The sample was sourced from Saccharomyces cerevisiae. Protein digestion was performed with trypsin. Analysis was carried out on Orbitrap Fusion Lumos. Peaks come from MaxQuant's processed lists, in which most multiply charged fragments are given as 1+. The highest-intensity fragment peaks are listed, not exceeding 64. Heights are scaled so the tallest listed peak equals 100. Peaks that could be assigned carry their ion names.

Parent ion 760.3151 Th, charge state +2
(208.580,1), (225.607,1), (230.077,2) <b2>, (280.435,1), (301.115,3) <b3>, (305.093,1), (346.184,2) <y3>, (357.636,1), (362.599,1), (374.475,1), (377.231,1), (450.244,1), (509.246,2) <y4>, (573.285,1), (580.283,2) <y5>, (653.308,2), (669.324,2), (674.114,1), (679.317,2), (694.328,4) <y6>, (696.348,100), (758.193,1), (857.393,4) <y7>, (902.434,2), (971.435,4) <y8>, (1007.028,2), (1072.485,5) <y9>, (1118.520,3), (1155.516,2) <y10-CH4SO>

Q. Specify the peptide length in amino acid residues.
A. 13 residues long.

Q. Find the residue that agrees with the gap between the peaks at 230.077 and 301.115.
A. Subtraction gives 71.038, which matches the residue mass of alanine (A) (71.037).

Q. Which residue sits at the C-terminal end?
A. Residue: arginine (R).

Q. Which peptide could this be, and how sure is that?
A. {"DNAM[+15.9949]TNYNAYNGR": 0.99}